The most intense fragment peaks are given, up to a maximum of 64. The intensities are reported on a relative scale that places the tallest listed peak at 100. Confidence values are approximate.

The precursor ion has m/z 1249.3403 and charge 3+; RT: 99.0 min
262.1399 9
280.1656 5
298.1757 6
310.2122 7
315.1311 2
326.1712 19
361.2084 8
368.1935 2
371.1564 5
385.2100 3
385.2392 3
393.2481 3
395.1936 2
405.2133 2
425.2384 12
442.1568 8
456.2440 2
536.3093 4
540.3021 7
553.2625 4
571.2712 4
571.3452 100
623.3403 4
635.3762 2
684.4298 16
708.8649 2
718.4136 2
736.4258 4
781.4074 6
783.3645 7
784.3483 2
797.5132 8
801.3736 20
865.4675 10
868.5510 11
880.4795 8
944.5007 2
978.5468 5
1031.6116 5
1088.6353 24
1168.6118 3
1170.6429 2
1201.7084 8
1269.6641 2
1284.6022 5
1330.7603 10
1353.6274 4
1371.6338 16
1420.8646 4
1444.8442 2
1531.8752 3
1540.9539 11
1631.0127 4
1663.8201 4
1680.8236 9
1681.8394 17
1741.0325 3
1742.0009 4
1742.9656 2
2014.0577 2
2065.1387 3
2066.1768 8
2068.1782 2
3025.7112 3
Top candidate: SGIQQTGEPASDISPIVPLDPLSLELGYALIPLVDK
Conf.: probable
Other possibilities: none close
Precursor mass error: -2.3 ppm | Explained intensity: 70% | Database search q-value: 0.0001 | Observed mass: 3744.999 Da
Fragment matches: 571.3452 -> y5 | 1088.6353 -> y10 | 801.3736 -> b8 | 326.1712 -> internal-PLD | 684.4298 -> y6 | 1371.6338 -> b14 | 425.2384 -> internal-VPLD | 868.5510 -> y8 | 1330.7603 -> y12 | 262.1399 -> y2 | 797.5132 -> y7 | 361.2084 -> y3 | 1201.7084 -> y11 | 2066.1768 -> y19 | 540.3021 -> internal-PLSLE | 783.3645 -> b8-18 | 310.2122 -> internal-PIV | 298.1757 -> internal-ISP | 280.1656 -> internal-ISP-18 | 1284.6022 -> b13 | 1031.6116 -> y9 | 371.1564 -> internal-PASD | 536.3093 -> y10-17^2+ | 1663.8201 -> b17-17 | 623.3403 -> internal-PLDPLS | 1353.6274 -> b14-18 | 571.2712 -> internal-PASDIS | 368.1935 -> b4-18 | 635.3762 -> internal-PIVPLD | 784.3483 -> b8-17 | 405.2133 -> internal-LGYA

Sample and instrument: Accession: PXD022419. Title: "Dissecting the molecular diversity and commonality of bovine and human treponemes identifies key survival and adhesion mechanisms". Sample conditions: organism: Treponema phagedenis; material: cell pellet. Enzymatic digestion was performed using trypsin. Note that the instrument was Q Exactive.